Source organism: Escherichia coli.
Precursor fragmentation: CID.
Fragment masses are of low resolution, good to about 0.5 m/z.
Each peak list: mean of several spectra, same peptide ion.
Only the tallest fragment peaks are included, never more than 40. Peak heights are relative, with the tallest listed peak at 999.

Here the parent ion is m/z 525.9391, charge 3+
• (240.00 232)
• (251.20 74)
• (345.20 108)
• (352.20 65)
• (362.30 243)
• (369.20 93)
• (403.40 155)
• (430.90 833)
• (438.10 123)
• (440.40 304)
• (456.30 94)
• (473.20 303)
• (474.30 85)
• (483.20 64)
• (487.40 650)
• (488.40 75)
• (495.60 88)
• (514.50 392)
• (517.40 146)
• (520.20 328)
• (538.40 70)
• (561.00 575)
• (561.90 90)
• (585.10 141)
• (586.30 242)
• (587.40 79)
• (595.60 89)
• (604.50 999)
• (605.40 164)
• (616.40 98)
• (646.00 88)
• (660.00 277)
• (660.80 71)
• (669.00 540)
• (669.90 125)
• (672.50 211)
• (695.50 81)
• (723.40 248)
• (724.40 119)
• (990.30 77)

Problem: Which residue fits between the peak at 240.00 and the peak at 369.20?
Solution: The spacing of 129.20 matches glutamate (E), whose residue mass is 129.04.

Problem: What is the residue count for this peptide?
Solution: A total of 13 residues.

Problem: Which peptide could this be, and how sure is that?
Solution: Q(pyro)QESFIHHIQIGR, probability 99%

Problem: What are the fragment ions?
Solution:
ion	m/z
y3	345.20
y4	473.20
y5	586.30
y6	723.40
y6 2+	362.30
y7 2+	430.90
y8 2+	487.40
y9 2+	561.00
y10 2+	604.50
y10 3+	403.40
y11 2+	669.00
b2	240.00
b3	369.20
b8	990.30
b8 2+	495.60
b10 2+	616.40
y11-H2O 2+	660.00
b3-NH3	352.20
b4-H2O	438.10
b5-H2O	585.10
y4-NH3 or b4	456.30
parent-H2O 3+	520.20
y4 13C	474.30
y5 13C	587.40
y6 13C	724.40

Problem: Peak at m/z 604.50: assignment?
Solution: m/z: 604.50 | Ion: y10 2+ | Description: the last 10 residues (SFIHHIQIGR), charge 2+

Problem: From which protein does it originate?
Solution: Uncharacterized metal-dependent hydrolase YcfH (ycfH, P0AFQ7), residues 109 to 121.